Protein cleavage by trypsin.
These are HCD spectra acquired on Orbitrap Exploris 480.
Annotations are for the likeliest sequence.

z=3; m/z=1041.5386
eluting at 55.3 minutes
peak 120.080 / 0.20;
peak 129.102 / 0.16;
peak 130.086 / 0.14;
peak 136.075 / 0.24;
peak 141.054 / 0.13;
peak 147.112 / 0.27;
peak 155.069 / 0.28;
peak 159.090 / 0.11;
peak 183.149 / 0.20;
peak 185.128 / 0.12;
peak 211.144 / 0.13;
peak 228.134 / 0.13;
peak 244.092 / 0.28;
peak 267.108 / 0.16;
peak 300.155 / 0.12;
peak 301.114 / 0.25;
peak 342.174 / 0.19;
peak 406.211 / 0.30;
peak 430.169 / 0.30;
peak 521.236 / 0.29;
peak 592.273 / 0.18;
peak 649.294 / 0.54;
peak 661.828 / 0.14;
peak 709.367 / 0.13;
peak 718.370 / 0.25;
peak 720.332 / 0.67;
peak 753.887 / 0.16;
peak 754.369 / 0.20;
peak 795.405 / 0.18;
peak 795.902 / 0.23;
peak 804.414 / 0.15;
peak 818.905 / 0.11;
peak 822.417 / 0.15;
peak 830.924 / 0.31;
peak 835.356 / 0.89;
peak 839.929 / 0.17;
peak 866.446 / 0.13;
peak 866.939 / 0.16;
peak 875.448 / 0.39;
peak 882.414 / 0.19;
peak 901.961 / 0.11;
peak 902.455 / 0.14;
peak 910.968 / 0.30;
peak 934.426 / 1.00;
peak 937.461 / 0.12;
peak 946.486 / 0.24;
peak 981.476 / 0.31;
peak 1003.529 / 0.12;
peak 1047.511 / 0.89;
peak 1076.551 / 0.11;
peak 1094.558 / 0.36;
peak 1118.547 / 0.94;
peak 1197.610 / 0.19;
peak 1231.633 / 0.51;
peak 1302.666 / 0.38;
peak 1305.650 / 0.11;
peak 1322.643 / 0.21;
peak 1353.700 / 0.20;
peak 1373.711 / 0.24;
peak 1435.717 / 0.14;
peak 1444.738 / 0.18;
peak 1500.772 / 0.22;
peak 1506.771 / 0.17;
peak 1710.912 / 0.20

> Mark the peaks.
y1-H2O+ at 129.102 | y1-NH3+ at 130.086 | Y immonium at 136.075 | y1+ at 147.112 | internal IA at 185.128 | internal NL at 228.134 | internal DAG at 244.092 | b2+ at 267.108 | internal IGGN at 342.174 | y3+ at 406.211 | b3+ at 430.169 | y4+ at 521.236 | y5+ at 592.273 | y6+ at 649.294 | b12++ at 661.828 | b13-H2O++ at 709.367 | b13++ at 718.370 | y7+ at 720.332 | b14++ at 753.887 | b15-H2O++ at 795.405 | b15-NH3++ at 795.902 | b15++ at 804.414 | b16-H2O++ at 830.924 | y8+ at 835.356 | b16++ at 839.929 | b17-H2O++ at 866.446 | b17-NH3++ at 866.939 | b17++ at 875.448 | b7+ at 882.414 | b18-H2O++ at 901.961 | b18-NH3++ at 902.455 | b18++ at 910.968 | y9+ at 934.426 | b19++ at 946.486 | b8+ at 981.476 | y10+ at 1047.511 | b9-H2O+ at 1076.551 | b9+ at 1094.558 | y11+ at 1118.547 | y12+ at 1231.633 | y13+ at 1302.666 | b12+ at 1322.643 | y14+ at 1373.711 | b13+ at 1435.717 | y15+ at 1444.738 | b14+ at 1506.771

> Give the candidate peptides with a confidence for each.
{"EHYPNLQVIGGNIATAAAALALVDAGADC[+57.0215]VK": 0.99}